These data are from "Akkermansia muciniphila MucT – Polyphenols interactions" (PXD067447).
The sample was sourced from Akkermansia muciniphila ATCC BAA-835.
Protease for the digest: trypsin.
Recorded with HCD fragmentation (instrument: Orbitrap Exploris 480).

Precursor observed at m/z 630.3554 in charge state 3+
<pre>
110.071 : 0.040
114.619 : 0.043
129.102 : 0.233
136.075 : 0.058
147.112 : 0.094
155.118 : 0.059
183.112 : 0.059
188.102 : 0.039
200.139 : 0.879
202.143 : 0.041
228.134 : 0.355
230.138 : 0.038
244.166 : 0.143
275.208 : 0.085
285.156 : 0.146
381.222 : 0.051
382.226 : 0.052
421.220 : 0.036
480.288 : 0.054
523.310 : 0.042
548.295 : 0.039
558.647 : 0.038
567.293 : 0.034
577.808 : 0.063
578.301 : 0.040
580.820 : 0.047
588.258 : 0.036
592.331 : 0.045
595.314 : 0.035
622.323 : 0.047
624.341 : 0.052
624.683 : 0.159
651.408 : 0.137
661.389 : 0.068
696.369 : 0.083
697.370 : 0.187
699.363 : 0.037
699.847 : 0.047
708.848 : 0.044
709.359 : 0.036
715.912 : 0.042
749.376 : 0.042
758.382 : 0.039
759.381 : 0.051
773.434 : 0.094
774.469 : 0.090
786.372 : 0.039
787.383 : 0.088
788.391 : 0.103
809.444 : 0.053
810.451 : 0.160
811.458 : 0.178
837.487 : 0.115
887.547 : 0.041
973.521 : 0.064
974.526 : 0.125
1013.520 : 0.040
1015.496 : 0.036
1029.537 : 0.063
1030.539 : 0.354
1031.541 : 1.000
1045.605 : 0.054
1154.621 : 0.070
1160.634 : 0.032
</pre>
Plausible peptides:
- NTKDEPRFELVSVVKK	99%
PTMs: none; Molecular formula: C84H141N23O26; Matched intensity: 19%; Bonds covered: 9 of 15; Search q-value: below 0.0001; Source protein: Uncharacterized protein (Amuc_1099, B2UR40); Species: Akkermansia muciniphila; Neutral mass: 1888.044 Da; Residues the ladder does not order: N1-T2, P6-R7, F8-S12
Explained peaks: 129.102: y1-H2O, 147.112: y1, 188.102: a2, 275.208: y2, 421.220: b7^2+, 588.258: b5, 624.341: precursor-H2O^3+, 624.683: precursor-NH3^3+, 651.408: y11^2+, 699.847: b12-H2O^2+, 708.848: b12^2+, 715.912: y12^2+, 749.376: b13-H2O^2+, 758.382: b13^2+, 773.434: y13^2+, 837.487: y14^2+
Looks chimeric with: NIGYLTDVHPK [z=2] - 228.134: b2, 244.166: y2, 285.156: b3, 381.222: y3, 480.288: y4, 595.314: y5, 696.369: y6, 809.444: y7, 1029.537: y9